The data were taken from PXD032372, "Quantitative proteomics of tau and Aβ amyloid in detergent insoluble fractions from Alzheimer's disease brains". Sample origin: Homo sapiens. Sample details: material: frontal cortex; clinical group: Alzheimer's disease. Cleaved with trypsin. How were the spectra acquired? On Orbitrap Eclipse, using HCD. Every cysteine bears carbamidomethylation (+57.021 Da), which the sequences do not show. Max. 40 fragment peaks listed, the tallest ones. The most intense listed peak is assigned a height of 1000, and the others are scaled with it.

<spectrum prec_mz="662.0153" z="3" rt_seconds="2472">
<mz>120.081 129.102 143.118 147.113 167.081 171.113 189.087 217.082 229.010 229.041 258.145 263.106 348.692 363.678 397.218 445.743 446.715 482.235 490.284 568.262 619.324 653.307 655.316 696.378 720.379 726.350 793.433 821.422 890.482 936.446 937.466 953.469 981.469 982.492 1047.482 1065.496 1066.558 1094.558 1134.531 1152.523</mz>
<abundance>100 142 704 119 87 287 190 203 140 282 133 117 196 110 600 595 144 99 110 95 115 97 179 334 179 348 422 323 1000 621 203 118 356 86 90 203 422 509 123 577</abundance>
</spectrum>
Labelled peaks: 348.692 y7^2+ | 363.678 b8^2+ | 397.218 y8^2+ | 445.743 y9^2+ | 446.715 b10-18^2+ | 482.235 b11-18^2+ | 655.316 b7 | 696.378 y7 | 726.350 b8 | 793.433 y8 | 821.422 y18-18^2+ | 890.482 y9 | 981.469 b11 | 1066.558 a12 | 1094.558 b12
Possible identities:
1. ARPAGSDAPSALPPPAAGQPR [strong]
Mods: none
Calculated mass: 1983.0286 Da
Error: -2.3 ppm
Intensity explained: 52%
Cleavages seen: 6 of 20
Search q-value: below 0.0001
Residues the ladder does not order: A1-D7, P9-A11, P15-R21
Likely interfering peptide: GLSEDTTEETLK (2+, m/z 661.82): 147.113 y1 | 171.113 b2 | 258.145 b3 | 490.284 y4 | 619.324 y5 | 720.379 y6 | 936.446 y8 | 1065.496 y9 | 1152.523 y10